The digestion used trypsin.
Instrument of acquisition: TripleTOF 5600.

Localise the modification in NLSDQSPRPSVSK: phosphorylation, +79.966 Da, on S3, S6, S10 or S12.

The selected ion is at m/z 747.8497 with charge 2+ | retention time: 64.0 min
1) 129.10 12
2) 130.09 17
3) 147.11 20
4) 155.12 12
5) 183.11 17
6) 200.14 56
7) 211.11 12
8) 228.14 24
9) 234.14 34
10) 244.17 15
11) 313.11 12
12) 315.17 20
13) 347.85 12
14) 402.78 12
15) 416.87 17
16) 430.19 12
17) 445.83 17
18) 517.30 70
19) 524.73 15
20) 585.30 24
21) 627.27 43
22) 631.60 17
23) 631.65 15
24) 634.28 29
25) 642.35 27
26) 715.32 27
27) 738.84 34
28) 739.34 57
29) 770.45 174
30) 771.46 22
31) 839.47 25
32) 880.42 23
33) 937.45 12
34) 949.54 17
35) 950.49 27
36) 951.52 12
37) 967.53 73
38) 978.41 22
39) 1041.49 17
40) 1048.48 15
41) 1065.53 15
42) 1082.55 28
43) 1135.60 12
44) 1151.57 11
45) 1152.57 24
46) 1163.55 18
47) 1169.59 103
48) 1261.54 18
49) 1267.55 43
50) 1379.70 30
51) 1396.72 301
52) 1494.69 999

It is S6, and not S3, that fits b3 at 315.17, b4 at 430.19 and y8 at 937.45. y5 at 517.30, y7 at 770.45 and b8 at 978.41 can be matched with the modification on S6, but not with it on S10. The assignment to S6 agrees with y2 at 234.14, y5 at 517.30 and y7 at 770.45, while the assignment to S12 does not. S6 bears the modification, and the peptide is NLSDQS(ph)PRPSVSK.

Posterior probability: 0.99
Ions assigned: y1-H2O at 129.10, y1-NH3 at 130.09, y1 at 147.11, a2 at 200.14, b2-NH3 at 211.11, b2 at 228.14, y2 at 234.14, b3 at 315.17, b4 at 430.19, y5 at 517.30, y11-H3PO4^2 at 585.30, b6-H3PO4 at 627.27, y11^2 at 634.28, precursor-H2O^2 at 738.84, precursor-NH3^2 at 739.34, y7 at 770.45, y8-H3PO4 at 839.47, b8-H3PO4 at 880.42, y8 at 937.45, y9-H3PO4 at 967.53, b8 at 978.41, y9-NH3 at 1048.48, y10-H3PO4 at 1082.55, y11-H3PO4 at 1169.59, b11 at 1261.54, y11 at 1267.55, precursor at 1494.69